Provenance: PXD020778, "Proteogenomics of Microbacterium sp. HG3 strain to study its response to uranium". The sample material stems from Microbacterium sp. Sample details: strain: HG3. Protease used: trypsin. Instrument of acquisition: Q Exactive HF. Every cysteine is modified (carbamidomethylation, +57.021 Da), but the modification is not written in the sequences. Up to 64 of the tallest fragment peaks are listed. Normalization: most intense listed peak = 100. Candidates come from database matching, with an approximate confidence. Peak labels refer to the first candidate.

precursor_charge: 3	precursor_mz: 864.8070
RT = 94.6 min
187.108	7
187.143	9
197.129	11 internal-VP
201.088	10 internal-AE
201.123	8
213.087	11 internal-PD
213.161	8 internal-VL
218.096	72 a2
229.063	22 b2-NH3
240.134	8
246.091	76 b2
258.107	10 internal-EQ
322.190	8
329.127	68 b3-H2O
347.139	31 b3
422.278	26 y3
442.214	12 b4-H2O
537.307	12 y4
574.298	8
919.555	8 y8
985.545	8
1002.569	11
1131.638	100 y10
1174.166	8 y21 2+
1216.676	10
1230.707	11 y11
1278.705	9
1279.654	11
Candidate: NMTIAEQLGYLKVPDGVLIDFKK (prob. 90%)
Modifications: none
Chemical formula: C119H194N28O34S
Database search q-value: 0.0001
Order taken from the database: N1-M2, I4-K12, P14-D15, G16-I19, F21-K23